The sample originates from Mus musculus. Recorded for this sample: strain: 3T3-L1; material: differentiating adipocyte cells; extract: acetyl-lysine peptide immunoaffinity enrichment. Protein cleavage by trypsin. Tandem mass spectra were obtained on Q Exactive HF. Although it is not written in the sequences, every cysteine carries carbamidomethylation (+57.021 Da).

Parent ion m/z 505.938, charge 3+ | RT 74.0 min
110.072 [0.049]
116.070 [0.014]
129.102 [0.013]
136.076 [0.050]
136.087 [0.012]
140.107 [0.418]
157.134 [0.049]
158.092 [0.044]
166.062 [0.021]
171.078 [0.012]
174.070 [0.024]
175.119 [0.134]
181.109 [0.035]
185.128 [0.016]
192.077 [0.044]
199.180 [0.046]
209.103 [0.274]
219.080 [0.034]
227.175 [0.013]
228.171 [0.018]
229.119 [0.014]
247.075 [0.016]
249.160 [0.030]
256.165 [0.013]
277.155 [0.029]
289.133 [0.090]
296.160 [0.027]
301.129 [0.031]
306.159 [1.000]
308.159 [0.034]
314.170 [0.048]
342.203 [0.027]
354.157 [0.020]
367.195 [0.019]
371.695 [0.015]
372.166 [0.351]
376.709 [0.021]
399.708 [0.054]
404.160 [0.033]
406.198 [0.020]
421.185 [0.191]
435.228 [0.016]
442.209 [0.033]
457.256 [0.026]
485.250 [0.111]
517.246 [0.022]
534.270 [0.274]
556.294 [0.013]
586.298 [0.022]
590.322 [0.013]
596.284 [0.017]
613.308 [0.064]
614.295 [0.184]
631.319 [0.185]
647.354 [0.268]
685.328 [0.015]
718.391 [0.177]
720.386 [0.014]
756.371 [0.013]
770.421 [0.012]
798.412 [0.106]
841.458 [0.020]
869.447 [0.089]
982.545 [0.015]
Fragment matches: imm. H (110.072) | imm. Y (136.076) | int AL-CO (157.134) | y1-NH3 (158.092) | y1 (175.119) | a2 (181.109) | int AL (185.128) | int LL-CO (199.180) | b2 (209.103) | int DM-CO (219.080) | int LL (227.175) | int K[Propionyl]A-CO (228.171) | int LD (229.119) | int DM (247.075) | int YL-CO (249.160) | int K[Propionyl]A (256.165) | int YL (277.155) | y2-NH3 (289.133) | int EK[Propionyl]-H2O (296.160) | int HY (301.129) | y2 (306.159) | int EK[Propionyl] (314.170) | int LLD (342.203) | b3-H2O (354.157) | b3 (372.166) | b6++ (399.708) | y3-NH3 (404.160) | int YLE (406.198) | y3 (421.185) | b7++ (435.228) | a4 (457.256) | b4 (485.250) | y4-NH3 (517.246) | y4 (534.270) | a5 (586.298) | int YLEK[Propionyl] (590.322) | b5-H2O (596.284) | b5 (614.295) | y5 (647.354) | y6 (718.391) | a6 (770.421) | b6 (798.412) | a7 (841.458) | b7 (869.447)
Sequences that fit: {"AHYLEK[Propionyl]ALLDMR": 0.90}
Calculated mass: 1514.7915 Da; Cleavages seen: 10 of 11; Protein match: Carnitine O-acetyltransferase (Crat, P47934); Location: 604-615; Peptide ends: one end was not made by the enzyme